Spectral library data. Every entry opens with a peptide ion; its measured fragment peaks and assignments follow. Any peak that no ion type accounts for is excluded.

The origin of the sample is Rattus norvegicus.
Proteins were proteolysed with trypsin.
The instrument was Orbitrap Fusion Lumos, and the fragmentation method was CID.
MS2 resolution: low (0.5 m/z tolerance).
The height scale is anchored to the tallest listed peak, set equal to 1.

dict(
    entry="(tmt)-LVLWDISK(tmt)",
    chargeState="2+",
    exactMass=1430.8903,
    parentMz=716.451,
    mz=np.array([343.3,376.3,442.3,555.4,558.3,576.4,691.5,707.3,856.4,877.5,990.6,1089.7]),
    RelativeIntensity=np.array([0.258,0.366,0.581,0.434,0.268,0.720,0.483,0.536,1.000,0.565,0.429,0.416]),
    assignment=["b1","y1","b2","b3","y3-H2O","y3","y4","prec-H2O++","b5","y5","y6","y7"]
)
Estimated confidence: almost certain

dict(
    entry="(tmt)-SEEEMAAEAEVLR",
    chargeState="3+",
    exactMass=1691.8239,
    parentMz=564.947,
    mz=np.array([288.2,387.2,394.3,418.2,453.8,489.3,516.3,553.7,587.3,588.4,589.4,653.9,703.3,716.4,717.4,760.0,787.4,835.4,906.4]),
    RelativeIntensity=np.array([0.270,0.224,0.123,0.197,1.000,0.980,0.520,0.779,0.679,0.124,0.559,0.454,0.646,0.505,0.114,0.587,0.311,0.195,0.232]),
    assignment=["y2","y3","y7++","a2","b6++","b7++","y4","b8++","y5","y5 isotope","b9++","b10++","b11++","y6","y6 isotope","b12++","y7","b5","b6"]
)
Estimated confidence: almost certain

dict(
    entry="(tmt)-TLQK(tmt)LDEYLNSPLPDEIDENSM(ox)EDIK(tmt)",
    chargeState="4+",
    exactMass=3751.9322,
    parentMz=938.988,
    mz=np.array([376.3,489.4,604.4,725.6,733.4,782.1,839.2,880.6,882.7,890.7,967.6,987.8,995.8,1093.9,1158.1,1215.0,1272.5,1325.6,1337.0,1394.1]),
    RelativeIntensity=np.array([0.279,0.073,0.097,0.092,0.102,0.205,0.289,0.066,0.418,0.115,0.057,1.000,0.086,0.087,0.109,0.267,0.175,0.057,0.190,0.117]),
    assignment=["y1","y2","y3","b8++","y4","b9++","b10++","y5","b11++","y13++","y6","b13++","y15++","b15++","b16++","b17++","b18++","y9","b19++","b20++"]
)
Estimated confidence: almost certain

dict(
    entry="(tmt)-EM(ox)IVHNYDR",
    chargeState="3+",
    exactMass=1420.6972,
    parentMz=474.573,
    mz=np.array([175.1,352.8,428.3,453.3,468.7,506.2,532.3,567.2,568.1,619.3,620.3,624.5,704.4,705.3,718.4]),
    RelativeIntensity=np.array([0.042,0.092,0.054,1.000,0.096,0.041,0.022,0.100,0.019,0.082,0.019,0.129,0.127,0.021,0.073]),
    assignment=["y1","y5++","b5++","y3","prec-H2O+++","b2","y8++","y4","y4 isotope","b3","b3 isotope","b8++","y5","y5 isotope","b4"]
)
Estimated confidence: almost certain

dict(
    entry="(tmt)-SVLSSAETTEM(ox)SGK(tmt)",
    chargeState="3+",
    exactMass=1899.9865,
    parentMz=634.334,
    mz=np.array([376.3,433.3,503.0,520.4,544.2,599.9,608.8,616.4,617.9,667.3,691.5,796.3,903.5]),
    RelativeIntensity=np.array([0.378,0.754,0.359,0.540,0.553,0.306,1.000,0.891,0.812,0.472,0.547,0.228,0.291]),
    assignment=["y1","y2","b8++","y3","b9-H2O++","y9++","b10-H2O++","b4","b10++","y4","b11++","y5","b7"]
)
Estimated confidence: almost certain